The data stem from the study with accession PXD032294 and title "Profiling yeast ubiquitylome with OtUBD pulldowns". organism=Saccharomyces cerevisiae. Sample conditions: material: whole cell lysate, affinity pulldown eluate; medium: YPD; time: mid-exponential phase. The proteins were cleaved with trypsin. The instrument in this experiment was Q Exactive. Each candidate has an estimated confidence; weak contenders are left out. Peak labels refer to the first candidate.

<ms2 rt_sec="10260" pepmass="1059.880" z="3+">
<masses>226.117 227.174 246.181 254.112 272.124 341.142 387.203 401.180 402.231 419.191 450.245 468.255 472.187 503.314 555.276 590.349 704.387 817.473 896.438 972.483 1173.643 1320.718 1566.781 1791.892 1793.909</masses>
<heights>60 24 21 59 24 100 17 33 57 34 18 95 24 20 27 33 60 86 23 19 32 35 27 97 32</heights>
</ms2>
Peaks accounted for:
m/z 246.181: y2 +VK
m/z 503.314: y5 +GSI
m/z 590.349: y6 +S
m/z 704.387: y7 +N
m/z 817.473: y8 +L
m/z 1173.643: y11 +DQL
m/z 1320.718: y12 +F
m/z 1566.781: y14 +DM
m/z 1791.892: y16 +PQ
m/z 896.438: y16^2
m/z 227.174: b2 +LI
m/z 226.117: internal PQ
m/z 341.142: internal PQD
m/z 387.203: internal PFAA
m/z 472.187: internal PQDM
Possible peptides: {"LISTPFAATQGWIPQDMFDQLLNSGSIVK": "good"}
Modifications: none
Elemental formula: C145H225N35O43S
Calculated monoisotopic mass: 3176.6216 Da
Share of listed intensity explained: 62%
Protein: Altered inheritance of mitochondria protein 9, mitochondrial (AIM9, P40053)
Residues: 584-612
Protein's organism: Saccharomyces cerevisiae
Measured neutral mass: 3176.618 Da
Stretches of unproven order: S3-I13, P14-Q15, D16-M17, D19-L21, G25-I27, V28-K29